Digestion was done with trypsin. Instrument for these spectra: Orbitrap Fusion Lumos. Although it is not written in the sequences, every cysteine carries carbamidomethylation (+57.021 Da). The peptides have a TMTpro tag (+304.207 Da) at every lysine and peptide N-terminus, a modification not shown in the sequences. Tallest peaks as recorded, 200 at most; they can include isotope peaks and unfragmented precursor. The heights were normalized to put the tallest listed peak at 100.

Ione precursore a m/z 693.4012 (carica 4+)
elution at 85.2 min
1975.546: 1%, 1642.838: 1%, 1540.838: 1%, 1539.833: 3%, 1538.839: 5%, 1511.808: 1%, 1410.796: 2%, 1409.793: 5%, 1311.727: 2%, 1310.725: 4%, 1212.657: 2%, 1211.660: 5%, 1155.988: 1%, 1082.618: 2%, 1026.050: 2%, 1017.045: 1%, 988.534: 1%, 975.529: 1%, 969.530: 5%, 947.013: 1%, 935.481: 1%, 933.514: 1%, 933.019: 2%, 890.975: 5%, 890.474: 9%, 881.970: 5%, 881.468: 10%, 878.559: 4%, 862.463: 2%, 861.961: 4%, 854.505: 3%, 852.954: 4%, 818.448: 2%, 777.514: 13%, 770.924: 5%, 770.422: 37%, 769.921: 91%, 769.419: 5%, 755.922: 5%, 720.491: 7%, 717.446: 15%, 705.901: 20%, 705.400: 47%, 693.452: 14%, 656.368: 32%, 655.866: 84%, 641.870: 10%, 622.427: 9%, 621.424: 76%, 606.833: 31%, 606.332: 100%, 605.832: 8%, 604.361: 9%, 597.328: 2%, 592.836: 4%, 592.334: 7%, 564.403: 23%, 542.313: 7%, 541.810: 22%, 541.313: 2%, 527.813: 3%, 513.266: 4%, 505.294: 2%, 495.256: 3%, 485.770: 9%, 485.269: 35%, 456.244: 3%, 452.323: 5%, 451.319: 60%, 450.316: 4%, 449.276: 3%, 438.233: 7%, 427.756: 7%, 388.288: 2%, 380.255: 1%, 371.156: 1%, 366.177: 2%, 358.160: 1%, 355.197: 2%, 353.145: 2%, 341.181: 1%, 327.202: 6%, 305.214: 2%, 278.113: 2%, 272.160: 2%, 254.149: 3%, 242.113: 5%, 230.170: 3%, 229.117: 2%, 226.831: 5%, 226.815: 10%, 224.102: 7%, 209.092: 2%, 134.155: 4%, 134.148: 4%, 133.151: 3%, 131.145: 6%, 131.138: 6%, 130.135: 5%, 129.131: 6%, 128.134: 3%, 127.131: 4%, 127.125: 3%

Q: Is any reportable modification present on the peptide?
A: No modifications to list.

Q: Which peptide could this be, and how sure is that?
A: EAVLHDLEVVEPSGLTGVGLK
Est. probability: 99%

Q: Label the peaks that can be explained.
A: [(127.125, "tag reporter"), (127.131, "tag reporter"), (128.134, "tag reporter"), (129.131, "tag reporter"), (130.135, "tag reporter"), (131.138, "tag reporter"), (131.145, "tag reporter"), (133.151, "tag reporter"), (134.148, "tag reporter"), (134.155, "tag reporter"), (224.102, "int(PSG-H2O)"), (229.117, "int(DL)"), (242.113, "int(PSG)"), (254.149, "int(GLT-H2O)"), (272.160, "int(GLT)"), (305.214, "whole tag"), (327.202, "int(GVGL)"), (355.197, "int(PSGL)"), (358.160, "int(DLE)"), (366.177, "int(LHD)"), (371.156, "int(EPSG)"), (427.756, "b5²⁺"), (451.319, "y1"), (452.323, "y1 iso1"), (456.244, "int(PSGLT)"), (485.269, "b6²⁺"), (485.770, "b6²⁺ iso1"), (505.294, "b2"), (513.266, "int(PSGLTG)"), (541.810, "b7²⁺"), (542.313, "b7²⁺ iso1"), (564.403, "y2"), (597.328, "b8-H2O²⁺"), (604.361, "b3"), (606.332, "b8²⁺"), (606.833, "b8²⁺ iso1"), (621.424, "y3"), (622.427, "y3 iso1"), (655.866, "b9²⁺"), (656.368, "b9²⁺ iso1"), (705.400, "b10²⁺"), (705.901, "b10²⁺ iso1"), (717.446, "b4"), (720.491, "y4"), (769.921, "b11²⁺"), (770.422, "b11²⁺ iso1"), (770.924, "b11²⁺ iso2"), (777.514, "y5"), (818.448, "b12²⁺"), (852.954, "b13-H2O²⁺"), (854.505, "b5"), (861.961, "b13²⁺"), (862.463, "b13²⁺ iso1"), (878.559, "y6"), (881.468, "b14-H2O²⁺"), (881.970, "b14-H2O²⁺ iso1"), (890.474, "b14²⁺"), (890.975, "b14²⁺ iso1"), (947.013, "b15²⁺"), (969.530, "b6"), (988.534, "b16-H2O²⁺"), (1017.045, "b17-H2O²⁺"), (1026.050, "b17²⁺"), (1082.618, "b7"), (1211.660, "b8"), (1212.657, "b8 iso1"), (1310.725, "b9"), (1311.727, "b9 iso1"), (1409.793, "b10"), (1410.796, "b10 iso1"), (1538.839, "b11"), (1539.833, "b11 iso1"), (1540.838, "b11 iso2")]